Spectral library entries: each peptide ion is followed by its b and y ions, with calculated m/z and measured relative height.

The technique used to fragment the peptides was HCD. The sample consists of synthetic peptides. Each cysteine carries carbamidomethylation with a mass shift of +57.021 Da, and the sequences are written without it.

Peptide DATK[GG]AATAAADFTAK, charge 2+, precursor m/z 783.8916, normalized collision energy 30
-----
147.113:6% y1
187.071:7% b2
218.150:8% y2
288.119:7% b3
319.198:10% y3
466.266:17% y4
530.257:10% b4
581.293:10% y5
601.294:14% b5
640.336:21% y12^2
652.330:14% y6
672.331:10% b6
675.320:1% b13^2
690.859:22% y13^2
723.367:28% y7
726.378:3% y14^2
773.379:5% b7
794.404:32% y8
844.416:4% b8
895.452:53% y9
915.453:3% b9
966.489:84% y10
986.490:2% b10
1037.526:100% y11
1101.517:2% b11
1279.664:7% y12
1349.633:1% b13
-----

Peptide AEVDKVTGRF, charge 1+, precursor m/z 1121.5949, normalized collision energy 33
-----
201.087:7% b2
300.155:4% b3
322.187:2% y2
379.209:5% y3
415.182:7% b4
480.257:5% y4
543.277:6% b5
579.325:4% y5
642.346:20% b6
707.420:100% y6
743.393:6% b7
800.415:2% b8
822.447:3% y7
921.515:18% y8
956.516:9% b9
-----

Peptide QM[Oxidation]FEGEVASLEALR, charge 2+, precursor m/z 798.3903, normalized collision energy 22
-----
175.119:15% y1
276.101:32% b2
288.203:9% y2
359.240:21% y3
423.170:7% b3
488.283:23% y4
552.212:10% b4
587.309:2% y11^2
601.367:18% y5
609.234:2% b5
660.843:13% y12^2
688.399:60% y6
734.361:6% y13^2
738.276:8% b6
759.436:100% y7
837.345:9% b7
858.504:58% y8
908.382:5% b8
987.547:13% y9
995.414:1% b9
1044.568:56% y10
1108.498:1% b10
1173.611:19% y11
1237.541:2% b11
1320.679:35% y12
1421.662:1% b13
-----

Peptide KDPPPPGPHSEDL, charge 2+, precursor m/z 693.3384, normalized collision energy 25
-----
244.129:40% b2
247.129:1% y2
341.182:6% b3
438.235:6% b4
462.240:2% b9^2
463.203:2% y4
474.725:4% y9^2
505.756:2% b10^2
523.251:8% y10^2
535.287:3% b5
570.278:8% b11^2
571.777:100% y11^2
627.791:17% b12^2
629.291:7% y12^2
689.362:1% b7
697.315:2% y6
754.337:2% y7
851.389:5% y8
923.473:2% b9
948.442:13% y9
1045.495:11% y10
1142.548:44% y11
1257.575:4% y12
-----

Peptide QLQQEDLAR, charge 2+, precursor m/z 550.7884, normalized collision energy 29
-----
175.119:23% y1
242.150:26% b2
246.156:30% y2
359.240:36% y3
366.188:4% y6^2
370.208:16% b3
430.217:11% y7^2
474.267:44% y4
486.759:3% y8^2
603.310:68% y5
731.368:100% y6
859.427:99% y7
972.511:10% y8
-----

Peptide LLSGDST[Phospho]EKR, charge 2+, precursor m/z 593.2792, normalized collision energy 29
-----
175.119:9% y1
227.175:43% b2
303.214:12% y2
314.207:7% b3
432.257:6% y3
436.679:7% y7^2
480.195:50% y8^2
536.737:27% y9^2
700.303:5% y5
815.329:4% y6
872.351:14% y7
959.383:100% y8
1072.467:7% y9
-----

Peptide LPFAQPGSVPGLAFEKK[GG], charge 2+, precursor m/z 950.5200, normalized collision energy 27
-----
211.144:7% b2
261.156:2% y1
358.213:9% b3
389.251:10% y2
429.250:14% b4
518.293:3% y3
557.308:49% b5
654.361:2% b6
665.362:7% y4
672.370:7% y12^2
711.382:2% b7
736.399:10% y5
771.917:1% y14^2
798.414:3% b8
845.452:2% y15^2
849.483:1% y6
893.978:14% y16^2
897.483:17% b9
906.504:2% y7
1003.557:58% y8
1051.557:1% b11
1102.625:6% y9
1164.641:2% b12
1189.658:2% y10
1235.678:2% b13
1246.679:7% y11
1343.732:100% y12
1382.747:1% b14
1471.790:3% y13
1511.789:2% b15
1542.828:4% y14
1689.896:4% y15
-----

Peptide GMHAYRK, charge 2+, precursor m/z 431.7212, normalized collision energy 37
-----
147.113:21% y1
189.069:2% b2
269.161:2% y4^2
303.214:4% y2
326.128:20% b3
337.690:56% y5^2
397.165:6% b4
466.277:28% y3
537.314:100% y4
674.373:34% y5
-----